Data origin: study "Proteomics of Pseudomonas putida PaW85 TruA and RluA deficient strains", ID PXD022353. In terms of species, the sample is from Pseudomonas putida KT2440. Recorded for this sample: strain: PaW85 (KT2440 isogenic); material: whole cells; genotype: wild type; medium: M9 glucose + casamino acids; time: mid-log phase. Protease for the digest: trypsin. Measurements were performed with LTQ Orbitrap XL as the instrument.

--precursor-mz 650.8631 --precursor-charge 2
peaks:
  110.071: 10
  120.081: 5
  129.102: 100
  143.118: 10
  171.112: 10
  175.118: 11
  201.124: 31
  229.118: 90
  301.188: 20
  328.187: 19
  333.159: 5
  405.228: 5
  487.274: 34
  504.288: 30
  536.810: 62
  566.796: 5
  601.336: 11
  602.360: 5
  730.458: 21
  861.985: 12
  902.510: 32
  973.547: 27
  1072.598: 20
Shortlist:
- VEVAGDKLNVTR (99%)
Modified residues: none | Calculated mass: 1299.7147 Da | Explained intensity: 72% | Bonds covered: 7 of 11 | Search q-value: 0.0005 | Protein: Electron transfer flavoprotein subunit beta (etfB, Q88F96) | Location: 146-157 | Precursor neutral mass: 1299.712 Da | Order not shown by the fragments: G5-D6, L8-T11
Labelled peaks: y1 +R 175.12, y5 602.36, y6 +K 730.46, y8 +GD 902.51, y9 +A 973.55, y9²⁺ 487.27, y10 +V 1072.60, y10²⁺ 536.81, y11²⁺ +E 601.34, b2 +VE 229.12, b3 +V 328.19, b10-H2O²⁺ 504.29, a2 201.12, VA-CO internal 143.12, VA internal 171.11